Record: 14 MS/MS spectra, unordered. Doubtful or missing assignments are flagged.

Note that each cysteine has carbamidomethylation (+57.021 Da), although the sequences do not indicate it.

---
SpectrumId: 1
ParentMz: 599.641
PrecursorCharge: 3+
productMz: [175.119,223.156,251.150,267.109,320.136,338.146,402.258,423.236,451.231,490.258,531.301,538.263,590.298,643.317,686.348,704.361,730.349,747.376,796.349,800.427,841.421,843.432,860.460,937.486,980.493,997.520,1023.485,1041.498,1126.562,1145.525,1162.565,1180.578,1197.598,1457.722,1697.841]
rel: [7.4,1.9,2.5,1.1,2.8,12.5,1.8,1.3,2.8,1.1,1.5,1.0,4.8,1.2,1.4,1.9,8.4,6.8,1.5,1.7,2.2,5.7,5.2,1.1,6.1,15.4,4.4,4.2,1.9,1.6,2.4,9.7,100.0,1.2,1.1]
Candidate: VPAACEKSIHKENASR
Confidence: probable
Modifications: only the fixed ones
Explained intensity: 7%
Protein: Glutamate dehydrogenase (gdh-1, Q23621)
Residues: 360-375
Neutral mass: 1795.901 Da
Fragment ions: 175.119 = y1 | 841.421 = y7 | 704.361 = y6 | 686.348 = y6-H2O | 937.486 = y8-NH3 | 1697.841 = y15 | 538.263 = b10-H2O 2+

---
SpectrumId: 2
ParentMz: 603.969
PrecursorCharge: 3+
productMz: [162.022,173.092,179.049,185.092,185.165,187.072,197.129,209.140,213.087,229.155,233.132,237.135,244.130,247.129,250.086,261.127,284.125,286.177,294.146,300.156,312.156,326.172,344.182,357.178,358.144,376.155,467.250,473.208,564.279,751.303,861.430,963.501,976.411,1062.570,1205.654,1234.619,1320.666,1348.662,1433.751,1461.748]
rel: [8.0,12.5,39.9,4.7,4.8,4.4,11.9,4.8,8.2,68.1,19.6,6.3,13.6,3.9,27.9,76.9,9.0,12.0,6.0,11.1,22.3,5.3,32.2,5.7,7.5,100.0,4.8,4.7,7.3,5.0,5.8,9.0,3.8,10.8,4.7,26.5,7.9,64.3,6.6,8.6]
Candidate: AGIDIHREAVGDNLVAC
Confidence: secure
Modifications: only the fixed ones
Explained intensity: 31%
Protein: T-complex protein 1 subunit eta (cct-7, Q9TZS5)
Residues: 473-489
Neutral mass: 1808.885 Da
Fragment ions: 1348.662 = b13 | 179.049 = y1 | 250.086 = y2 | 1234.619 = b12 | 300.156 = internal EAV | 1062.570 = b10 | 963.501 = b9 | 1461.748 = b14 | 1320.666 = a13 | 1433.751 = a14 | 357.178 = b4

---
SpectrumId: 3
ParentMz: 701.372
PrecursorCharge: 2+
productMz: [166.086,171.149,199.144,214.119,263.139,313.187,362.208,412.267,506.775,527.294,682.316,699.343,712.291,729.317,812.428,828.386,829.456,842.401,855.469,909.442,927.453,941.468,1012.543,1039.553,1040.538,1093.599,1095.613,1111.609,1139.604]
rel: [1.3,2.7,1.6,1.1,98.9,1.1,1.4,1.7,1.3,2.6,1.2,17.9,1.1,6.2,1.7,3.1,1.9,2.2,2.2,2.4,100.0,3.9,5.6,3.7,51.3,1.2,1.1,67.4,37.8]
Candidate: VVGRDGDLDLVPF
Confidence: secure
Modifications: none
Explained intensity: 93%
Protein: Delta(5) fatty acid desaturase fat-4 (fat-4, G5EG11)
Residues: 217-229
Neutral mass: 1400.729 Da
Fragment ions: 927.453 = b9 | 263.139 = y2 | 1111.609 = a11 | 1040.538 = b10 | 1139.604 = b11 | 699.343 = b7 | 1012.543 = a10 | 171.149 = a2 | 527.294 = b5 | 909.442 = b9-H2O | 412.267 = b4 | 812.428 = b8 | 199.144 = b2 | 362.208 = y3 | 166.086 = y1 | 682.316 = b7-NH3

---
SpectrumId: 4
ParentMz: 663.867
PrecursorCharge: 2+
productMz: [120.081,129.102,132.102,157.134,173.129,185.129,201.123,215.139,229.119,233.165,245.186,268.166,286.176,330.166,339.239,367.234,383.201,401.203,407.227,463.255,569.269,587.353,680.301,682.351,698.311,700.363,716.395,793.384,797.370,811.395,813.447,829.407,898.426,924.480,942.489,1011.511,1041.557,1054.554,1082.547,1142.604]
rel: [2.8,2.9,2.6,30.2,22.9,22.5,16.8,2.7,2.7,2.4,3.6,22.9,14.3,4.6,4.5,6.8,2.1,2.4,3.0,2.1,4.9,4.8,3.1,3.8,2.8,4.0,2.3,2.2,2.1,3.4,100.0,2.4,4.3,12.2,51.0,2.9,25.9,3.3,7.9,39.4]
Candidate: AITVEPERGELL
Confidence: secure
Modifications: none
Explained intensity: 90%
Protein: Ribosome biogenesis protein BOP1 homolog (Y48B6A.1, Q9U2A9)
Residues: 349-360
Neutral mass: 1325.719 Da
Fragment ions: 813.447 = y7 | 942.489 = y8 | 1142.604 = y10 | 157.134 = a2 | 1041.557 = y9 | 268.166 = b3-H2O | 173.129 = internal TV-CO | 185.129 = b2 | 201.123 = internal TV | 286.176 = b3 | 924.480 = y8-H2O | 1082.547 = b10 | 367.234 = b4-H2O | 569.269 = internal PERGE | 587.353 = y5 | 330.166 = internal TVE | 682.351 = internal PERGEL | 245.186 = y2 | 1054.554 = a10 | 407.227 = y7 2+ | 229.119 = internal VE | 215.139 = internal IT | 132.102 = y1 | 716.395 = y6 | 383.201 = internal PER

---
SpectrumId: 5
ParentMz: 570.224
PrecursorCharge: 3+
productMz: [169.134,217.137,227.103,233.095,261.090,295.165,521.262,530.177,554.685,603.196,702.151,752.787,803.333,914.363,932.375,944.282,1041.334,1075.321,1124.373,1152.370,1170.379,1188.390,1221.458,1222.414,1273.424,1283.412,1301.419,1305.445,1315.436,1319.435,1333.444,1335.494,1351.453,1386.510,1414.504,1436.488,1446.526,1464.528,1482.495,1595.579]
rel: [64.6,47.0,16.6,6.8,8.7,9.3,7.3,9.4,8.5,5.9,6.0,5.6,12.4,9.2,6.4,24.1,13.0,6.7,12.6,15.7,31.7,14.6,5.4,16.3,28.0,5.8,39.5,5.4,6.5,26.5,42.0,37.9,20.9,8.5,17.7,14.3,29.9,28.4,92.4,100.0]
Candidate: IMENCEELMPEYL plus a calcium ion in place of two protons (+37.947 Da), site not determined
Confidence: probable
Protein: Heat shock protein 90 (hsp-90, Q18688)
Residues: 341-353
Neutral mass: 1707.650 Da
Fragment ions: 1595.579 = y12 | 217.137 = a2 | 1335.494 = y10 | 1446.526 = y11-H2O | 1464.528 = y11 | 944.282 = b7 | 1414.504 = b11 | 227.103 = internal PE | 295.165 = y2 | 914.363 = y7-H2O | 261.090 = internal ME | 1386.510 = a11 | 521.262 = y4 | 233.095 = internal ME-CO | 932.375 = y7 | 1221.458 = y9

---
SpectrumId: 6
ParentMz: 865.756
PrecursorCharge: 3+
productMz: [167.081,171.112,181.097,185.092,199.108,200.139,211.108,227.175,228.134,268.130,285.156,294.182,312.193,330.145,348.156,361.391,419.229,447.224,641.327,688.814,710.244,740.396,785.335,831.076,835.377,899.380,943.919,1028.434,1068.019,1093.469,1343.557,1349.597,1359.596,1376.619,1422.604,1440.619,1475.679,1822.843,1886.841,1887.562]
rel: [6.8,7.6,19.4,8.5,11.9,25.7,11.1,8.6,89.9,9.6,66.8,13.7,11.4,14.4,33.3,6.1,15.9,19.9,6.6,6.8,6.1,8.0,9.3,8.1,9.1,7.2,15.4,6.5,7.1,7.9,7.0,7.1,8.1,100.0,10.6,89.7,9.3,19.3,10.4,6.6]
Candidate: NLGLPTLPSYVPSVEENPNHDRM[Oxidation]
Confidence: probable
Modifications: oxidation on M23
Explained intensity: 86%
Protein: Putative UDP-glucuronosyltransferase ugt-50 (ugt-50, Q22295)
Residues: 179-201
Neutral mass: 2594.246 Da
Fragment ions: 1376.619 = y12-CH4SO | 228.134 = b2 | 1440.619 = y12 | 285.156 = b3 | 348.156 = internal PSY | 200.139 = a2 | 447.224 = internal PSYV | 181.097 = internal PT-H2O | 1822.843 = y16-CH4SO | 943.919 = y16 2+ | 330.145 = internal PSY-H2O | 294.182 = internal LPT-H2O | 199.108 = internal PT | 312.193 = internal LPT | 211.108 = b2-NH3 | 1422.604 = y12-H2O | 1886.841 = y16 | 268.130 = b3-NH3 | 785.335 = y6 | 835.377 = y7-CH4SO | 185.092 = internal PS | 1093.469 = y9-CH4SO | 171.112 = internal LG | 899.380 = y7 | 1343.557 = y11 | 167.081 = internal PS-H2O | 1028.434 = y8

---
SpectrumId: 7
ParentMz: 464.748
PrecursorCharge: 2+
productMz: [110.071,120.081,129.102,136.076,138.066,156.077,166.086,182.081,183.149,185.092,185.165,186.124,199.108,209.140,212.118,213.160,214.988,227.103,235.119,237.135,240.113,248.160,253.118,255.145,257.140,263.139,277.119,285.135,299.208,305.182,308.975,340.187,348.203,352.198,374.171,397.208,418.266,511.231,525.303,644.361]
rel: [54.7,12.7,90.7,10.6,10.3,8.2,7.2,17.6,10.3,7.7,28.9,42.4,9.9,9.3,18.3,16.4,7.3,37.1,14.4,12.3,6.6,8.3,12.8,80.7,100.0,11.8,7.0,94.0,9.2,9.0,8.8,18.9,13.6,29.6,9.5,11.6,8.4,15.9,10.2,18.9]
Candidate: HFPELGKT
Confidence: secure
Modifications: none
Explained intensity: 42%
Protein: Nop domain-containing protein (nol-58, O45012)
Residues: 188-195
Neutral mass: 927.481 Da
Fragment ions: 257.140 = a2 | 285.135 = b2 | 110.071 = Imm-H | 340.187 = internal PEL | 644.361 = y6 | 511.231 = b4 | 120.081 = Imm-F | 397.208 = internal PELG | 525.303 = internal PELGK | 374.171 = internal FPE | 299.208 = internal LGK | 305.182 = y3 | 418.266 = y4 | 248.160 = y2

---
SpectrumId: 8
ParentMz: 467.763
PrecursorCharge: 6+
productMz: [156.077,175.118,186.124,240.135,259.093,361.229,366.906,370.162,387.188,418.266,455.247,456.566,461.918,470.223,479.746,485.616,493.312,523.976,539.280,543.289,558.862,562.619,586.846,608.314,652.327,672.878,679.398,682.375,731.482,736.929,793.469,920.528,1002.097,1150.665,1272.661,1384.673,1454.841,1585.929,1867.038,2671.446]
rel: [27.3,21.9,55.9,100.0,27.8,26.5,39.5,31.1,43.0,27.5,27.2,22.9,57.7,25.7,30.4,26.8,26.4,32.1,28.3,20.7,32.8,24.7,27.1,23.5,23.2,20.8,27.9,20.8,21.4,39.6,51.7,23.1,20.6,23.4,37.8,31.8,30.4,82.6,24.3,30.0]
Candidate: KEEIAGKSDEKPEKDEKKGKKASKL at M+1
Confidence: probable
Modifications: none
Explained intensity: 37%
Protein: RNA helicase (C24H12.4, O17157)
Residues: 405-429
Neutral mass: 2800.534 Da (M+1 peak)
Fragment ions: 240.135 = b2-H2O | 1585.929 = y14 | 793.469 = y14 2+ | 387.188 = b3 | 558.862 = y10 2+ | 370.162 = b3-NH3 | 479.746 = b9 2+ | 418.266 = y4 | 470.223 = internal DEKP | 608.314 = b11 2+ | 731.482 = y7 | 682.375 = y18 3+

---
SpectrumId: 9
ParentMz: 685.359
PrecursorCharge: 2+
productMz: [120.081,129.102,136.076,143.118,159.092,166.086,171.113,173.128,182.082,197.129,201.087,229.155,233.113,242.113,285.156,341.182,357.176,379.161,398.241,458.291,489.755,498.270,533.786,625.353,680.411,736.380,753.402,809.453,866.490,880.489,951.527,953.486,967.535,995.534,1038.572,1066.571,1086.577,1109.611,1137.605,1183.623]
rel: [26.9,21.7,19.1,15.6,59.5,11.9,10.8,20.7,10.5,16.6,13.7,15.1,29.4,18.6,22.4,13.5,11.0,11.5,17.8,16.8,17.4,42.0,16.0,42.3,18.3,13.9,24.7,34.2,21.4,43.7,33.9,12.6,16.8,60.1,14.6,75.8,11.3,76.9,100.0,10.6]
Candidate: WPAREIIEAAVD
Confidence: secure
Modifications: none
Explained intensity: 62%
Protein: MYG1 protein C27H6.8 (C27H6.8, O17606)
Residues: 196-207
Neutral mass: 1368.703 Da
Fragment ions: 1137.605 = b10 | 1109.611 = a10 | 1066.571 = b9 | 995.534 = b8 | 159.092 = Imm-W | 498.270 = b8 2+ | 233.113 = y2 | 753.402 = b6 | 866.490 = b7 | 680.411 = internal PAREII | 489.755 = b8-NH3 2+ | 967.535 = a8 | 533.786 = b9 2+ | 143.118 = internal AV-CO | 1038.572 = a9 | 736.380 = b6-NH3 | 201.087 = internal EA | 1086.577 = y10 | 357.176 = y4-H2O | 171.113 = internal AV | 1183.623 = y11

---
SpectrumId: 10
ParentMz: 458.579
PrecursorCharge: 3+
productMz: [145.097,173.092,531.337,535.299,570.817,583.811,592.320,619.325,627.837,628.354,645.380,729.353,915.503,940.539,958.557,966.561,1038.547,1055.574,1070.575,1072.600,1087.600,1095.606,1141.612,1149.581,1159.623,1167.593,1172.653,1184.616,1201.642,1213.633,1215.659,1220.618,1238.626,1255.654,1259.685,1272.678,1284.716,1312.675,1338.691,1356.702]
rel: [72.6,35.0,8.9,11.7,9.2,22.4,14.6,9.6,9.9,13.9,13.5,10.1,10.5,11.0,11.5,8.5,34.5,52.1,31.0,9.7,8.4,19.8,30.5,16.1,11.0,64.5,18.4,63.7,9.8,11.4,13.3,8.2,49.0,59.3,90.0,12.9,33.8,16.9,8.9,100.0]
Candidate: TAEGVRDRIRSN
Confidence: probable
Modifications: none
Explained intensity: 36%
Protein: Acetyl-CoA hydrolase (acer-1, Q18599)
Residues: 98-109
Neutral mass: 1372.715 Da
Fragment ions: 145.097 = a2 | 1184.616 = y10-NH3 | 1255.654 = y11-NH3 | 1055.574 = y9-NH3 | 173.092 = b2 | 592.320 = y10-H2O 2+ | 628.354 = y5-NH3 | 645.380 = y5 | 1272.678 = y11 | 729.353 = b7 | 627.837 = y11-H2O 2+ | 1201.642 = y10 | 1072.600 = y9

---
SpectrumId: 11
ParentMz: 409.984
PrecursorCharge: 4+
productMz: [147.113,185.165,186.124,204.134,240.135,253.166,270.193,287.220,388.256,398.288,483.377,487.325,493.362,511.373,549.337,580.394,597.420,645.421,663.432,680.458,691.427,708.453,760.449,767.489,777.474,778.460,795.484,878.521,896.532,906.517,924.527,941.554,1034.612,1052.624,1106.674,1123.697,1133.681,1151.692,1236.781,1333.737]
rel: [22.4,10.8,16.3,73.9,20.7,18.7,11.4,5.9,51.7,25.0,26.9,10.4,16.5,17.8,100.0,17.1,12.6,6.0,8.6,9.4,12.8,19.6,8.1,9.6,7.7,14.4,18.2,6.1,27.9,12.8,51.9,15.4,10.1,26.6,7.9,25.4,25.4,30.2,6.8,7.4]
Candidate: LRKIS[Phospho]QSEKVIAGK
Confidence: uncertain
Could also be: LRKISQS[Phospho]EKVIAGK (outside chance)
Same sequence; the site is what is uncertain.
Protein: Large ribosomal subunit protein eL19 (rpl-19, O02639)
Residues: 185-198
Neutral mass: 1635.907 Da
Fragment ions under the best match: 204.134 = y2 | 924.527 = b8-H3PO4 | 388.256 = y4 | 1151.692 = b10-H3PO4 | 483.377 = a4 | 1052.624 = b9-H3PO4 | 398.288 = b3 | 147.113 = y1 | 708.453 = b6-H3PO4 | 253.166 = b2-NH3 | 795.484 = b7-H3PO4 | 511.373 = b4 | 580.394 = b5-H3PO4 | 493.362 = b4-H2O | 186.124 = y2-H2O | 270.193 = b2 | 487.325 = y5

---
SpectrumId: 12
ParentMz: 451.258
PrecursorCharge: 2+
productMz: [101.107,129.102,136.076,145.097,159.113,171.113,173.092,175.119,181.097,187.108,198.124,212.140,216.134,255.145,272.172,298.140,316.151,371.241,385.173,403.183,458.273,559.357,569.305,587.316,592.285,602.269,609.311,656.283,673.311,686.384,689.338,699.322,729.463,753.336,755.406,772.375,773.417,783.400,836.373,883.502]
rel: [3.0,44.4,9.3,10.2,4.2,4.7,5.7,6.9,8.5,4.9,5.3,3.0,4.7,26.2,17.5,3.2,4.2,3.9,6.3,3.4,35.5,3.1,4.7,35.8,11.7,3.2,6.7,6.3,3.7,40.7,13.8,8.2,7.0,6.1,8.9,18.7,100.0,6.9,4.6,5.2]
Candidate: KSVESVPR
Confidence: secure
Modifications: none
Explained intensity: 61%
Protein: Alcohol dehydrogenase class-3 (adh-5, Q17335)
Residues: 330-337
Neutral mass: 900.501 Da
Fragment ions: 773.417 = y7 | 686.384 = y6 | 587.316 = y5 | 458.273 = y4 | 255.145 = y2-NH3 | 272.172 = y2 | 755.406 = y7-H2O | 175.119 = y1 | 198.124 = b2-H2O | 187.108 = internal SV | 216.134 = b2 | 569.305 = y5-H2O | 159.113 = internal SV-CO | 316.151 = internal SVE | 371.241 = y3 | 403.183 = internal SVES | 298.140 = internal SVE-H2O | 101.107 = a1

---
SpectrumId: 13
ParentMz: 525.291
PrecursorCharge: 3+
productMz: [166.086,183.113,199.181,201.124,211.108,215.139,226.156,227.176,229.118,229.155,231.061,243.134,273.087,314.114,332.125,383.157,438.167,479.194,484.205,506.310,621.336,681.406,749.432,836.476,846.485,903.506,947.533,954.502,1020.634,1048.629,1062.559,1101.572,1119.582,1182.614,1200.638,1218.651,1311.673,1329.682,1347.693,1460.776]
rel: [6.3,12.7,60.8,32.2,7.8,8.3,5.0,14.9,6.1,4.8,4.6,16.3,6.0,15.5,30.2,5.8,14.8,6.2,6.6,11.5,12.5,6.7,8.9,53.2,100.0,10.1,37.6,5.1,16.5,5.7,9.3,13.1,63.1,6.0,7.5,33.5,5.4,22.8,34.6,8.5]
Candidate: IIEVGDTPKDRALF
Confidence: secure
Modifications: none
Explained intensity: 72%
Protein: Translocon Sec61/SecY plug domain-containing protein (sec-61.a, O18239)
Residues: 99-112
Neutral mass: 1572.851 Da
Fragment ions: 846.485 = y7 | 1119.582 = y10 | 199.181 = a2 | 947.533 = y8 | 1347.693 = y12 | 1218.651 = y11 | 201.124 = internal EV-CO | 1329.682 = y12-H2O | 243.134 = internal IE | 227.176 = b2 | 1101.572 = y10-H2O | 621.336 = y5 | 506.310 = y4 | 1062.559 = y9 | 749.432 = y6 | 1460.776 = y13 | 215.139 = internal IE-CO | 211.108 = internal EV-H2O | 1200.638 = y11-H2O | 681.406 = internal PKDRAL | 166.086 = y1 | 229.118 = internal EV | 226.156 = internal PK

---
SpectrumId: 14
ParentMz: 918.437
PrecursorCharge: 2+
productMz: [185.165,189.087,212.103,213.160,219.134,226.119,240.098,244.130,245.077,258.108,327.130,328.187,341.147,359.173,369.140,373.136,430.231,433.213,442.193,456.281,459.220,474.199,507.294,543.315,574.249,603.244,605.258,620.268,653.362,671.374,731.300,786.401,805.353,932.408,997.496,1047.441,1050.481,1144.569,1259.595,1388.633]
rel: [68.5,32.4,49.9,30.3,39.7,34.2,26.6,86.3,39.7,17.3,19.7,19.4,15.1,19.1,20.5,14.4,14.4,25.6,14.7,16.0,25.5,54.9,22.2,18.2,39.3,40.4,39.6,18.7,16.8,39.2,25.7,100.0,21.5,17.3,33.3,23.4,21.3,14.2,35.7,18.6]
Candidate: VIDKSQDPNFDEQTSL
Confidence: secure
Modifications: none
Explained intensity: 57%
Protein: 2-oxoisovalerate dehydrogenase subunit alpha, mitochondrial (bckd-1A, O45924)
Residues: 71-86
Neutral mass: 1834.859 Da
Fragment ions: 786.401 = b7 | 185.165 = a2 | 474.199 = internal DPNF | 603.244 = internal PNFDE | 219.134 = y2 | 671.374 = b6 | 1259.595 = b11 | 997.496 = b9 | 213.160 = b2 | 731.300 = internal PNFDEQ | 459.220 = internal DKSQ | 1050.481 = y9 | 327.130 = internal DPN | 328.187 = b3 | 359.173 = internal PNF | 1388.633 = b12 | 543.315 = b5 | 653.362 = b6-H2O | 456.281 = b4 | 341.147 = internal QDP | 373.136 = internal DEQ | 430.231 = y4-H2O | 1144.569 = b10

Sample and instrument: Taxon: Caenorhabditis elegans. The study asks whether the disordered C-terminal domain of the synaptonemal complex protein SYP-4 carries phosphorylation sites that regulate meiotic crossovers in C. elegans. HA-tagged SYP-4 was immunoprecipitated from meiotic nuclei of synchronised young adults (three biological replicates; two trypsin-digested, one chymotrypsin-digested) and analysed for phosphosites. There are no treatment or genotype comparisons. The proteins were cleaved with chymotrypsin.